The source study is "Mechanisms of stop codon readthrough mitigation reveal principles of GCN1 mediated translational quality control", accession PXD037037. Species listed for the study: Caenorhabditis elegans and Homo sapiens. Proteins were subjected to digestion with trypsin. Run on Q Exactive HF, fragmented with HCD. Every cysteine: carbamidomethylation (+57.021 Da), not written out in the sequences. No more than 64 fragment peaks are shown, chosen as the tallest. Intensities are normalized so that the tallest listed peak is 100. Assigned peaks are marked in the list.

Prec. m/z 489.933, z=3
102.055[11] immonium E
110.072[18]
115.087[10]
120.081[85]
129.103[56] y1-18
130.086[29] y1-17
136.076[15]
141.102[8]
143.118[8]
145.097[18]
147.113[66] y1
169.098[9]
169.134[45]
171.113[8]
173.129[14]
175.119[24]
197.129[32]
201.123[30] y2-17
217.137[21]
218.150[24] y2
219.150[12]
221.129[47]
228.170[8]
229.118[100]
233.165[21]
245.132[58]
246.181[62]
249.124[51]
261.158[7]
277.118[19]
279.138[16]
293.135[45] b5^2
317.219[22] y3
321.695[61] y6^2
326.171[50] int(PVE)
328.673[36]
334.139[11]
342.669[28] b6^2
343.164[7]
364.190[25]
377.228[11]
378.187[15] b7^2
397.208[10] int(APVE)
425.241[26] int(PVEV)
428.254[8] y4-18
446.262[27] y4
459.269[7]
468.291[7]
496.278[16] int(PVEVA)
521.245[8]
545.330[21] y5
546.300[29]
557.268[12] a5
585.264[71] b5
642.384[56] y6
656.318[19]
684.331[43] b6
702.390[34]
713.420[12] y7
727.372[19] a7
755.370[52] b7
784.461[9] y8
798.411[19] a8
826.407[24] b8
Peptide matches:
- PDRSEVAAPVEVAK (prob. 99%)
Protein: Nucleolar protein 16 (CELE_F49E2.5, A0A4V0IKJ7)
Location: 465-478
Species: Caenorhabditis elegans
Measured neutral mass: 1466.777 Da